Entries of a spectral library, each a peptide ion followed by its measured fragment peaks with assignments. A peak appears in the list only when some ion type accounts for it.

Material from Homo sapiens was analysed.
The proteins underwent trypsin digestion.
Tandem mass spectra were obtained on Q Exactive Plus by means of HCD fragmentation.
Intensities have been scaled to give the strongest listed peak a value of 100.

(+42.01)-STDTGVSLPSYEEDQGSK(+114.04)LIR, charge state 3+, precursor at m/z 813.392
<peaks>
productMz:818.403; y:100; ion:y13++
productMz:486.182; y:55; ion:b5-H2O
productMz:1635.806; y:50; ion:y13
productMz:223.108; y:50; ion:SY-CO internal
productMz:173.129; y:34; ion:SL-CO internal
productMz:1288.651; y:33; ion:y10
productMz:1159.611; y:33; ion:y9
productMz:787.482; y:32; ion:y6
productMz:1030.558; y:27; ion:y8
productMz:175.120; y:26; ion:y1
productMz:915.537; y:26; ion:y7
productMz:217.082; y:24; ion:TD internal
productMz:251.103; y:23; ion:SY internal
productMz:328.114; y:22; ion:b3-H2O
productMz:809.899; y:21; ion:y13-NH3++
productMz:447.172; y:21; ion:b4
productMz:201.123; y:20; ion:SL internal
productMz:213.086; y:19; ion:b2-H2O
productMz:429.163; y:19; ion:b4-H2O
productMz:185.092; y:18; ion:PS internal
productMz:477.197; y:17; ion:PSYE internal
productMz:244.130; y:17; ion:GVS internal
productMz:504.192; y:15; ion:b5
productMz:1538.736; y:15; ion:y12
productMz:1451.719; y:15; ion:y11
productMz:987.476; y:14; ion:b10
productMz:226.120; y:13; ion:GVS-H2O internal
</peaks>
Confidence: 0.99

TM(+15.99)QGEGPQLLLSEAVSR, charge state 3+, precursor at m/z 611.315
<peaks>
productMz:648.332; y:100; ion:y6
productMz:761.416; y:89; ion:y7
productMz:845.340; y:46; ion:b8
productMz:874.500; y:40; ion:y8
productMz:987.581; y:21; ion:y9
productMz:432.257; y:21; ion:y4
productMz:561.298; y:19; ion:y5
productMz:620.236; y:19; ion:b6
productMz:958.428; y:19; ion:b9
productMz:563.212; y:14; ion:b5
productMz:283.141; y:11; ion:GPQ internal
productMz:226.120; y:11; ion:PQ internal
productMz:175.120; y:10; ion:y1
productMz:827.344; y:10; ion:b8-H2O
productMz:361.220; y:10; ion:y3
productMz:288.121; y:9; ion:SEA internal
productMz:262.152; y:9; ion:y2
productMz:940.426; y:8; ion:b9-H2O
productMz:201.124; y:8; ion:LS internal
</peaks>
Confidence: 0.99

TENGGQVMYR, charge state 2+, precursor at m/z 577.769
<peaks>
productMz:924.437; y:100; ion:y8
productMz:203.103; y:82; ion:a2
productMz:810.391; y:49; ion:y7
productMz:231.098; y:44; ion:b2
productMz:469.224; y:25; ion:y3
productMz:568.292; y:24; ion:y4
productMz:907.418; y:23; ion:y8-NH3
productMz:753.372; y:20; ion:y6
productMz:175.119; y:16; ion:y1
productMz:338.183; y:16; ion:y2
productMz:345.140; y:11; ion:b3
productMz:696.351; y:11; ion:y5
productMz:327.129; y:9; ion:b3-H2O
productMz:1036.458; y:8; ion:y9-NH3
productMz:172.071; y:7; ion:NG internal
productMz:244.093; y:6; ion:EN internal
productMz:226.083; y:6; ion:EN-H2O internal
productMz:679.326; y:5; ion:y5-NH3
</peaks>
Confidence: 0.99